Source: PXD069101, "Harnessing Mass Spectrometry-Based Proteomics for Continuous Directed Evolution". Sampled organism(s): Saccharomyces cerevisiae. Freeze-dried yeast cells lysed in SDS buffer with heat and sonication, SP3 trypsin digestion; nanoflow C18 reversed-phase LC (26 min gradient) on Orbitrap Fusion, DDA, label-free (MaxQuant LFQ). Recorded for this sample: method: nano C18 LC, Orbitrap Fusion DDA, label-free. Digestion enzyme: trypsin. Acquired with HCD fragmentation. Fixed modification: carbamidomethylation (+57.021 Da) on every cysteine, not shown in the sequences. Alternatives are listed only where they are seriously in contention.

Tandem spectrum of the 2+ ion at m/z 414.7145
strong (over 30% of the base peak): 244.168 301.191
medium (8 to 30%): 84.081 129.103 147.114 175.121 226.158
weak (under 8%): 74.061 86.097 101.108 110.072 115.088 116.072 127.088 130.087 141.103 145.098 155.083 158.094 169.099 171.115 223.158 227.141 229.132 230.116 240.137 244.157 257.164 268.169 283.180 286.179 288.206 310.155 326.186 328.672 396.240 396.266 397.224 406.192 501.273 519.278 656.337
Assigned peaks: 175.121 y1 | 110.072 Imm-H | 519.278 y4 | 86.097 Imm-L/I | 328.672 y5(2+) | 155.083 b2-18 | 406.192 y3 | 145.098 a2 | 310.155 b3 | 74.061 a1 | 656.337 y5 | 158.094 y1-17
Top hit: TAHIACR, 65%
Neutral mass: 827.414 Da